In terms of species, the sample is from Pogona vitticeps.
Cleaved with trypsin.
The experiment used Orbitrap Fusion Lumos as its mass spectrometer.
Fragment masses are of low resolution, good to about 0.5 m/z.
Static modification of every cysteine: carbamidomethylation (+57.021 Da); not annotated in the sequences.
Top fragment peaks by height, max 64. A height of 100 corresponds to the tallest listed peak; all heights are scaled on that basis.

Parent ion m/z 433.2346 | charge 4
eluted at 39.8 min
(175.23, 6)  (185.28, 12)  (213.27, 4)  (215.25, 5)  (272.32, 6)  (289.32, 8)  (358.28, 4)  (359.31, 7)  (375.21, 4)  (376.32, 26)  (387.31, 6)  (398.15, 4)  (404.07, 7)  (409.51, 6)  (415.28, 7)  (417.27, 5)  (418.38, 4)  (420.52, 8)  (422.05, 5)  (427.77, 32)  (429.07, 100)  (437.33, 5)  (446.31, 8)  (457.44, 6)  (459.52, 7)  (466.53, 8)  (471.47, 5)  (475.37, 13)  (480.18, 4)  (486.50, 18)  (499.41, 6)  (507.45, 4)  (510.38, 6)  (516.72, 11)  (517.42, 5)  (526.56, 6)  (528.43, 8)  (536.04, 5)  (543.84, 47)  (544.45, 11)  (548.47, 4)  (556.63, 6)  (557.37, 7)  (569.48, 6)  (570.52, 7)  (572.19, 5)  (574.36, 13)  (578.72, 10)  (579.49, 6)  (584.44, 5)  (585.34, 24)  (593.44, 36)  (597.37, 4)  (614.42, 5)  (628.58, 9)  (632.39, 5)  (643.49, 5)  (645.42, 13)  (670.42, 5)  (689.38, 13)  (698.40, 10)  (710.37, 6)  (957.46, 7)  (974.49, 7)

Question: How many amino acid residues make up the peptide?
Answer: Its length is 17 residues.

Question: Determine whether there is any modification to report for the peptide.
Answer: No modification to report.

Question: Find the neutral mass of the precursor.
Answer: 1728.909 Da, calculated as (m/z − 1.00728) × 4.

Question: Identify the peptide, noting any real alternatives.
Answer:
1. SDRPELTSAKAVVSGGR (99%)

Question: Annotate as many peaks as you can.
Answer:
ion	m/z
y3	289.32
y4-H2O	358.28
y4	376.32
y8++	387.31
p-H2O++++	429.07
y10++	466.53
y5	475.37
y11++	516.72
y6	574.36
b11++	578.72
b5	585.34
b12++	628.58
y7	645.42
b6	698.40
b9	957.46